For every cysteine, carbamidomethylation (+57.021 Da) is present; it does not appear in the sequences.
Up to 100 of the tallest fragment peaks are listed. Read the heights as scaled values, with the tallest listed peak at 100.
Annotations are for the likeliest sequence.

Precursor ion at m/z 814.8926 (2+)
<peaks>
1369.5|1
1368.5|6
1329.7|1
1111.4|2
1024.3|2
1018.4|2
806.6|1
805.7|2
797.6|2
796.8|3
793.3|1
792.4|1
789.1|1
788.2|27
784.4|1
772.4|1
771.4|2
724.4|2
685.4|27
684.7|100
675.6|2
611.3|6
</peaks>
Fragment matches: 1024.3 y_8; 1368.5 y_11; 684.7 y_11^2; 675.6 y_11-H2O^2; 1369.5 y_11 M+1
Candidate sequences:
- FIPCSPFSDYVYK(+6.02): moderate
Precursor neutral mass: 1627.771 Da

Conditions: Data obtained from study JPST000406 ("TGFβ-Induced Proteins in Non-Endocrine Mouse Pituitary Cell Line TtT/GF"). The sample is from Mus musculus. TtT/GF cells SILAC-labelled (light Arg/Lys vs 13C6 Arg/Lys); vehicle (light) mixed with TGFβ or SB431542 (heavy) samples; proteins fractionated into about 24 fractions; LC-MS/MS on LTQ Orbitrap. The sample: strain: TtT/GF; material: cultured cells; silac mix: vehicle (light) and TGFβ (heavy); fraction: fraction 9. The enzyme used for digestion was trypsin. Instrument: LTQ Orbitrap. Fragment tolerance: 0.5 m/z.